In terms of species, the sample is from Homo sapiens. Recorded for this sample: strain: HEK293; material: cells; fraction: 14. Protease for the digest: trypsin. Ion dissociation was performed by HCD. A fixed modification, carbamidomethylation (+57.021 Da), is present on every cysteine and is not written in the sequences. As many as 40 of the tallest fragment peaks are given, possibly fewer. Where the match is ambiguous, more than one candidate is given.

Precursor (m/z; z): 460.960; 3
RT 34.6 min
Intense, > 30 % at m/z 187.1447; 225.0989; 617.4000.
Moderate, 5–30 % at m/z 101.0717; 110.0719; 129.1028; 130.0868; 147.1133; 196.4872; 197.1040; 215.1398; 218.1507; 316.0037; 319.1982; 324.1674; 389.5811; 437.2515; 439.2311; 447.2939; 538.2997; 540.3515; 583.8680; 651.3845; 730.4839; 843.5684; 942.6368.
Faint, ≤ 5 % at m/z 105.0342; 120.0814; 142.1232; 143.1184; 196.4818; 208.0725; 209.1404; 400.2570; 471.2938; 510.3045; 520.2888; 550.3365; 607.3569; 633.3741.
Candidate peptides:
#1 TISHVIIGLKTAK: 0.99
Modified residues: none
Elemental formula: C63H113N17O17
Theoretical neutral mass: 1379.8500 Da
Intensity explained: 86%
Cleavages seen: 10 of 12
Source protein: RuvB-like 1 (RUVBL1, Q9Y265)
Observed mass: 1379.858 Da
Residues whose order the peaks leave open: T1-I2, G8-L9
Annotation: {"110.07": "imm. H", "129.10": "y1-H2O", "130.09": "y1-NH3", "147.11": "y1", "187.14": "a2", "197.10": "internal SH-CO", "215.14": "b2", "218.15": "y2", "225.10": "internal SH", "319.20": "y3", "324.17": "internal SHV", "389.58": "y11 3+", "400.26": "internal GLKT", "437.25": "internal ISHV", "439.23": "b4", "447.29": "y4", "510.30": "a5", "520.29": "b5-H2O", "538.30": "b5", "540.35": "y10 2+", "583.87": "y11 2+", "617.40": "y6", "633.37": "b6-H2O", "651.38": "b6", "730.48": "y7", "843.57": "y8", "942.64": "y9"}